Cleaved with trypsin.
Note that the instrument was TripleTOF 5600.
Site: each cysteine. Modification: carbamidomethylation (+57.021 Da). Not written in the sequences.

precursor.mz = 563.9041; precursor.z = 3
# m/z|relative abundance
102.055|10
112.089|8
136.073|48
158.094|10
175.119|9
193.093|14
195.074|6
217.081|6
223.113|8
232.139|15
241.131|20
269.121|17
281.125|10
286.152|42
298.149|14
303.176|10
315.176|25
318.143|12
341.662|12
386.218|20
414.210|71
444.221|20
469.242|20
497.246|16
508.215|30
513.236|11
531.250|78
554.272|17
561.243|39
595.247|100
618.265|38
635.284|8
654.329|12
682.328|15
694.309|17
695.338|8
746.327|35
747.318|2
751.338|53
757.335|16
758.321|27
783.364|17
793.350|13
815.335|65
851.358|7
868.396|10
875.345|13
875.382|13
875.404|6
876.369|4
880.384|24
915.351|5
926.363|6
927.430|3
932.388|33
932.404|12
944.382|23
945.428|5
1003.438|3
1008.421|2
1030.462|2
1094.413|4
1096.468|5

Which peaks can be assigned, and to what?
y1 +R (175.119), y2 +G (232.139), y4 +EM(ox) (508.215), y5 +S (595.247), y6 +Y (758.321), y7 +G (815.335), y8 +E (944.382), b2 +RE (286.152), b3 +Q (414.210), b4 +M(ox) (561.243), b4++ (281.125), b5 +G (618.265), b6 +Q (746.327), b7 +E (875.382), b8 +G (932.388), y1-NH3 (158.094), y3-CH4SO (315.176), y4-CH4SO (444.221), y5-CH4SO (531.250), y7-CH4SO (751.338), y8-CH4SO (880.384), y8-H2O (926.363), b2-NH3 (269.121), b4-CH4SO (497.246), b5-CH4SO (554.272), b6-CH4SO (682.328), b8-CH4SO (868.396), b8-NH3 (915.351), a3 (386.218), SE internal (217.081), Imm-E (102.055), Imm-Y (136.073)

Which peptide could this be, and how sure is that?
REQM(ox)GQEGYSEM(ox)GR, 99%

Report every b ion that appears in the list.
b2, b3, b4, b5, b6, b7 and b8.